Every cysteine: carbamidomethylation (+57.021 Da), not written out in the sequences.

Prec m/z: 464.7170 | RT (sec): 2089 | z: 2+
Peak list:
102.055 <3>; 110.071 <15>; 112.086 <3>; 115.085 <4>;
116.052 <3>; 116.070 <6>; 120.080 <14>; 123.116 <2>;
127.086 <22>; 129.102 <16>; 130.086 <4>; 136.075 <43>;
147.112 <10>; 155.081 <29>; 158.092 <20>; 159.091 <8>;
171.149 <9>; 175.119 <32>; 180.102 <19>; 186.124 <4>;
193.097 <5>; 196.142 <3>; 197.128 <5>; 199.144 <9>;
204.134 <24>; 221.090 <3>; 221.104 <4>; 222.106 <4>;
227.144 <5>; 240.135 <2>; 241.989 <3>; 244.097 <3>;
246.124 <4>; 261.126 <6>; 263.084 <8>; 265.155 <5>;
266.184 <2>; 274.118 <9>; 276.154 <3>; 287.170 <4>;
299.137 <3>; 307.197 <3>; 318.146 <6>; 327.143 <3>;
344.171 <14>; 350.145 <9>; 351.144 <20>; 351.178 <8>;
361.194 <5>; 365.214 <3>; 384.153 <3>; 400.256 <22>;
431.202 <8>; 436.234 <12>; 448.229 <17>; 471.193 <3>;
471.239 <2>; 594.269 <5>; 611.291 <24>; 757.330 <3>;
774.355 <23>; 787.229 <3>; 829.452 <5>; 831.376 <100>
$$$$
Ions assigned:
R-NH3 immonium: 112.09
a(2)+: 127.09
Y immonium: 136.08
b(2)+: 155.08
y(1)-NH3+: 158.09
W immonium: 159.09
y(1)+: 175.12
int. GY-CO: 193.10
int. GY: 221.09
int. SW-CO: 246.12
int. SW: 274.12
b(3)+: 318.15
y(2)-NH3+: 344.17
y(2)+: 361.19
int. GYY: 384.15
y(3)-NH3+: 431.20
y(3)+: 448.23
y(4)-NH3+: 594.27
y(4)+: 611.29
y(5)-NH3+: 757.33
y(5)+: 774.36
y(6)+: 831.38
ID: PGYYSWR (99%)
Mods: none | Theoretical neutral mass: 927.4239 Da | Mass error: -4.8 ppm | Order taken from the database: none

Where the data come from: Sample from Homo sapiens. Digestion of the proteins employed trypsin. Spectra from LTQ Orbitrap Velos, fragmentation method HCD.